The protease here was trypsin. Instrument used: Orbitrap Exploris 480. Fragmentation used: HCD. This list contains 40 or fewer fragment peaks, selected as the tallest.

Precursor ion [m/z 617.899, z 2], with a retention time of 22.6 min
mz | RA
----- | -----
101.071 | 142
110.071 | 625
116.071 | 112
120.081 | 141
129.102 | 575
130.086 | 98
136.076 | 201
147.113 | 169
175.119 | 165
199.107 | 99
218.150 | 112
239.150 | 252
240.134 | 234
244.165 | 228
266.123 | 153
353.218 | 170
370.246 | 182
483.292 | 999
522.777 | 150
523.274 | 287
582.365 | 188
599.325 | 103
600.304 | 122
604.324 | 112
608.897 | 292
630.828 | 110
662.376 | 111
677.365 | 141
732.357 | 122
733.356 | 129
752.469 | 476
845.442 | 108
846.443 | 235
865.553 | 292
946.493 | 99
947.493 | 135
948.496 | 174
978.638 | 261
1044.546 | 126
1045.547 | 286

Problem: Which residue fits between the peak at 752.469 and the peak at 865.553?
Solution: The peaks are 113.084 apart, matching leucine or isoleucine (L/I) with residue mass 113.084.

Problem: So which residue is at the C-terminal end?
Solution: K, that is, lysine.

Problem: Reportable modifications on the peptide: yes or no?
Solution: No modifications to list.

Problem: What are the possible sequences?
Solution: QKLLGIVPPAAK, 0.99

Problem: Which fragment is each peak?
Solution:
a1	101.071
y1-H2O	129.102
y1-NH3	130.086
y1	147.113
y2	218.150
b2-H2O	239.150
b2-NH3	240.134
b3-NH3	353.218
b3	370.246
y5	483.292
y6	582.365
precursor-H2O^2	608.897
y8	752.469
y9	865.553
y10	978.638